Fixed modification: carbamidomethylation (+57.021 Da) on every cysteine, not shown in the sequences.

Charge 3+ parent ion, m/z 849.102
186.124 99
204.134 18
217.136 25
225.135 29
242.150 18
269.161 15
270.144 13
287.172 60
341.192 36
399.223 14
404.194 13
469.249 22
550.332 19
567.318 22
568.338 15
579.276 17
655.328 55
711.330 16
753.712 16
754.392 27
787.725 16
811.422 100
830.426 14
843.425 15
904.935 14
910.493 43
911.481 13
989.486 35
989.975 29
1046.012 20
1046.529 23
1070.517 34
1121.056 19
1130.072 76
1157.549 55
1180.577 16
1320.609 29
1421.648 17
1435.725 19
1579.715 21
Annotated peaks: 204.134: y2 +GK; 341.192: y3 +H; 469.249: y4 +Q; 655.328: y5 +W; 754.392: y6 +V; 811.422: y7 +G; 910.493: y8 +V; 1070.517: y9 +C; 1157.549: y10 +S; 579.276: y10^2; 1320.609: y11 +Y; 1421.648: y12 +T; 711.330: y12^2; 1579.715: y14 +GT; 989.486: y18^2; 1046.012: y19^2 +I; 1130.072: y21^2 +PA; 753.712: y21^3; 1180.577: y22^2 +T; 186.124: b2 +GK; 287.172: b3 +T; 568.338: b6 +PAI; 1121.056: y21-18^2; 269.161: b3-18; 270.144: b3-17; 550.332: b6-18; 843.425: precursor-17^3; 242.150: int(AIG); 399.223: int(IGID)
Leading candidate: GKTPAIGIDLGTTYSCVGVWQHGK
Conf.: 0.99
Competing matches: none
Mods: only the fixed ones
Molecular formula: C113H177N31O34S
Theoretical neutral mass: 2544.2795 Da
Matched intensity: 81%
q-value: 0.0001
Protein: Heat shock protein 70 (PSYICH_LOCUS4921, A0A9P0GBN2)
Protein's organism: Psylliodes chrysocephalus
Stretches of unproven order: G1-K2, P4-A5, G7-L10, G11-T12, G23-K24

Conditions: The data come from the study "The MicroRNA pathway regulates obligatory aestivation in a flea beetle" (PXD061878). The biological source of the sample is Psylliodes chrysocephalus. Recorded for this sample: material: whole body, adult females (pool of 4). Protein digestion was performed with trypsin. These are HCD spectra acquired on Q Exactive.